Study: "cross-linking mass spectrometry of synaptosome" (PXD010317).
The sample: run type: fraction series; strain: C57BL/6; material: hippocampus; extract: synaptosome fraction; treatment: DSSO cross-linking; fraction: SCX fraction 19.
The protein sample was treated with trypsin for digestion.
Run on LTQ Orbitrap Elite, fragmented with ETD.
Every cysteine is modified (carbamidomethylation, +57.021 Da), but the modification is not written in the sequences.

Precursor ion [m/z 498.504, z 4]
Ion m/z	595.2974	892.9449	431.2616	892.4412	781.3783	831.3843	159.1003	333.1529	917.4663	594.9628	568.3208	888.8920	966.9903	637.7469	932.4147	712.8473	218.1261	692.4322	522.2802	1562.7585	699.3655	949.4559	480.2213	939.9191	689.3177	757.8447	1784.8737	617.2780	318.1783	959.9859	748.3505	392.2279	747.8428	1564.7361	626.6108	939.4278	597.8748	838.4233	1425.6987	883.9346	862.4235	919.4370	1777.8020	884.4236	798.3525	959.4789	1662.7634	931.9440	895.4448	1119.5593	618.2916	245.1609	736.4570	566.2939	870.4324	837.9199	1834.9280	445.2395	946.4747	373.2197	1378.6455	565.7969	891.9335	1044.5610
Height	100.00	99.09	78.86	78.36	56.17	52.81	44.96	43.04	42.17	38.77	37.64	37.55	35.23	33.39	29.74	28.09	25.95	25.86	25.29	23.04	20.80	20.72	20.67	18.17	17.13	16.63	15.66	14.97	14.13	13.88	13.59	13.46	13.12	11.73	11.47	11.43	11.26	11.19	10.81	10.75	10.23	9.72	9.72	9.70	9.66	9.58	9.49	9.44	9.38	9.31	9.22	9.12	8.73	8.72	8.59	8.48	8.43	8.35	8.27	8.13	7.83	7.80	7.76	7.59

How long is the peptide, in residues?
Peptide length = 17 residues.

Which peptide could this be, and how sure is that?
VSNLHMYSAVCADVIRR
Probability correct: 99%

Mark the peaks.
mz,ion
431.2616,c4
781.3783,z13²⁺
159.1003,z1
917.4663,c16²⁺
568.3208,c5
712.8473,z12²⁺
522.2802,z9²⁺
1562.7585,z13+H
699.3655,c6
949.4559,c8
318.1783,c3
1564.7361,c14
838.4233,z14²⁺ M+1
1425.6987,z12+H
862.4235,c7
1119.5593,c10
566.2939,z10²⁺ M+1
837.9199,z14²⁺
565.7969,z10²⁺
1044.5610,z9+H

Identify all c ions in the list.
c3, c4, c5, c6, c7, c8, c10, c14 and c16.

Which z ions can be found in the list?
z1, z9, z10, z12, z13 and z14.

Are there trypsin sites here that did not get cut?
Yes, 1; the enzyme did not cut after R16.